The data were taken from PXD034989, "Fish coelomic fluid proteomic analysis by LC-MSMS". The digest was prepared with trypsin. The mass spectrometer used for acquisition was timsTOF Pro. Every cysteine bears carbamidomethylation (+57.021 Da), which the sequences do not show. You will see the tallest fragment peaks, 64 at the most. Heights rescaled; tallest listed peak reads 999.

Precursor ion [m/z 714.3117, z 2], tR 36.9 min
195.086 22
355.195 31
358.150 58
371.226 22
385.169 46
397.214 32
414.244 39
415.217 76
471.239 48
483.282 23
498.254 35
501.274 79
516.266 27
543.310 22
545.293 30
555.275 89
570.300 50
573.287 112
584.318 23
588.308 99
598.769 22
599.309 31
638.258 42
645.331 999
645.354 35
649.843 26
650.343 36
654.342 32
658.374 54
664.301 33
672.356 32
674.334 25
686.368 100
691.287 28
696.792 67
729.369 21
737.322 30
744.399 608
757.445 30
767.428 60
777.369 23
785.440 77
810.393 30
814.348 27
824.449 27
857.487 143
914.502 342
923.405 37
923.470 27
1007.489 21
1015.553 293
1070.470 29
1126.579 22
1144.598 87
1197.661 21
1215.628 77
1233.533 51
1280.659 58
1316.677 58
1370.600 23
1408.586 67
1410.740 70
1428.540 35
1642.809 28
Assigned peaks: 638.258 y5 | 737.322 y6 | 923.405 y7 | 1070.470 y8 | 1233.533 y9 | 1370.600 y10 | 195.086 b2 | 358.150 b3 | 691.287 b5
Peptide candidates:
* GHYFWVM[Oxidation]DSNR (90%)
Modifications: oxidation on M7
Chemical formula: C64H86N18O18S
Monoisotopic mass: 1426.6088 Da
Share of listed intensity explained: 6%